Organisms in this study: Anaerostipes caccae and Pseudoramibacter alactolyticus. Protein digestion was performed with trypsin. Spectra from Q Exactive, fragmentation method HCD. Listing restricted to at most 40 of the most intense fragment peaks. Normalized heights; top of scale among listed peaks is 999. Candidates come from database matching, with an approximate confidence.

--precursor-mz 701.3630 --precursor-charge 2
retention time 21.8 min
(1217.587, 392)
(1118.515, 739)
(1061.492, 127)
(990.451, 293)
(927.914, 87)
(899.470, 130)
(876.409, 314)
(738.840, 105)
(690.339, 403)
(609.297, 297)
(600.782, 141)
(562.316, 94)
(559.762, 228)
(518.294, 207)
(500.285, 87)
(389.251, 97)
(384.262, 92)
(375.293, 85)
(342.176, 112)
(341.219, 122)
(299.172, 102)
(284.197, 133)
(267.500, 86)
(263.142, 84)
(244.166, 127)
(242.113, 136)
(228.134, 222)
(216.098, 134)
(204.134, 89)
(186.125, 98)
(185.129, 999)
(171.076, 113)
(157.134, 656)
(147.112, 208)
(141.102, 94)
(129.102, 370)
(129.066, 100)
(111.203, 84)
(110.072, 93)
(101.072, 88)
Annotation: y1 +K (147.112), y2 +G (204.134), y4 +GK (389.251), y5 +E (518.294), y7 +GD (690.339), y8 +W (876.409), y9 +N (990.451), y10 +A (1061.492), y11 +G (1118.515), y11++ (559.762), y12 +V (1217.587), y12++ (609.297), b2 +AI (185.129), b3 +V (284.197), b4 +G (341.219), y1-H2O (129.102), y2-H2O (186.125), y5-H2O (500.285), y12-NH3++ (600.782), a2 (157.134), internal GA-CO (101.072), internal GA (129.066), internal VGA (228.134), internal VGAN (342.176)
Best hit: AIVGANWGDEGKGK
Probability correct: 0.99
Mods: none
Chemical formula: C61H96N18O20
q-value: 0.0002
Taxon: Anaerostipes caccae
Neutral mass: 1400.711 Da
Order not fixed by the main ion series: A1-I2, G8-D9, G11-K12